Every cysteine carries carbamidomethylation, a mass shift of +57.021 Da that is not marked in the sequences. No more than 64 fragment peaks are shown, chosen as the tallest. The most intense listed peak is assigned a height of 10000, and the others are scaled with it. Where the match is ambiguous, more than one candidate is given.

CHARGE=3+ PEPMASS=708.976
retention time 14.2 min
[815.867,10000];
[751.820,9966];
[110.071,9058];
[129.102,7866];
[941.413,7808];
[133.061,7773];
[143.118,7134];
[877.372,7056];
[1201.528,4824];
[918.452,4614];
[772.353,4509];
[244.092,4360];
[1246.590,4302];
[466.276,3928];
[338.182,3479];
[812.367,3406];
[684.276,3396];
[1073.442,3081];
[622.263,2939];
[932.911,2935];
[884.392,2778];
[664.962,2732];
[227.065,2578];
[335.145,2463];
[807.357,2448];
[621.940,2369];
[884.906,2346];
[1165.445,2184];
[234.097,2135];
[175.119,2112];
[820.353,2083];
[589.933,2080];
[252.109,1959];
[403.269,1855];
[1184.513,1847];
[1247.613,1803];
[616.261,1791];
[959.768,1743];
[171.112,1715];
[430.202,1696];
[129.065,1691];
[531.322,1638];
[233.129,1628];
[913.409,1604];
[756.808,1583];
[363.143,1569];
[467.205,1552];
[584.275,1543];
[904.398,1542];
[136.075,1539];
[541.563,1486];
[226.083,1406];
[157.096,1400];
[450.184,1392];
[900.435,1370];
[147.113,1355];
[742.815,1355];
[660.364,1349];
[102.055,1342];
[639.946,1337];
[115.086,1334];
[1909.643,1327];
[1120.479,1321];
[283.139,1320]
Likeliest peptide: DQGGHSGERPYECGEYRK (prob. 0.99)
Modifications: only the fixed ones; Formula: C87H129N29O32S; Monoisotopic mass: 2123.9079 Da; Explained intensity: 42%; Bond coverage: 9 of 17; Order taken from the database: D1-Q2, G7-R9, P10-Y11, C13-E15, Y16-R17
Peak labels:
  102.055 imm(E)
  110.071 imm(H)
  129.102 y1-H2O
  136.075 imm(Y)
  147.113 y1
  226.083 b2-H2O
  227.065 b2-NH3
  244.092 b2
  252.109 int GGH
  430.202 int SGER
  466.276 y3
  772.353 y12²⁺
  807.357 y13-NH3²⁺
  812.367 y6
  815.867 y13²⁺
  884.392 y14²⁺
  904.398 y15-NH3²⁺
  932.911 y16-NH3²⁺
  941.413 y7
  1184.513 b11
  1201.528 y9

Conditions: The sample: run type: standard. Fragmentation was done with HCD. Origin: chemical peptide synthesis.